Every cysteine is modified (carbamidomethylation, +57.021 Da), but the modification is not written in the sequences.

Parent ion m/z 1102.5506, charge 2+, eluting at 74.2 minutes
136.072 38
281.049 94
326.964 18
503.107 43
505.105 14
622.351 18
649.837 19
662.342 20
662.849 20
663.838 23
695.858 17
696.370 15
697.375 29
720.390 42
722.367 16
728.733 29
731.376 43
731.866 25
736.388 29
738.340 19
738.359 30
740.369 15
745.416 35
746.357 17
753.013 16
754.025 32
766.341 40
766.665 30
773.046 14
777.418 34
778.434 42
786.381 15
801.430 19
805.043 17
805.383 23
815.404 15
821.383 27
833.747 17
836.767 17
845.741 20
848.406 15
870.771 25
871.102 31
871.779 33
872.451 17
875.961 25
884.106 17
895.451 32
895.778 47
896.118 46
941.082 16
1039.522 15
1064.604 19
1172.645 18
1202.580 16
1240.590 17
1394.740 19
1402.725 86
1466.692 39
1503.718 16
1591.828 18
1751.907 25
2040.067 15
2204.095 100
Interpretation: (-17.03)-QGGDIDDTELIYGIIVDKEK (60%)
Precursor neutral mass: 2203.087 Da
Fragment assignments: y(9) (1064.604), y(15) 2+ (875.961), precursor (2204.095)

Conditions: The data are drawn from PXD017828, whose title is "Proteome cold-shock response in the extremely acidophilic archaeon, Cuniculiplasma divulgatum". Sample: Cuniculiplasma divulgatum. The study asks how the acidophilic archaeon Cuniculiplasma divulgatum responds to a short cold shock. Triplicate exponential cultures grown at 37 °C were split; one half was placed at 0 °C for 3 h while the other half stayed at 37 °C, and intracellular proteomes were compared by label-free quantification. The sample: strain: S5 (JCM 30642T); material: cells; medium: modified DSMZ medium 88. The digestion used trypsin.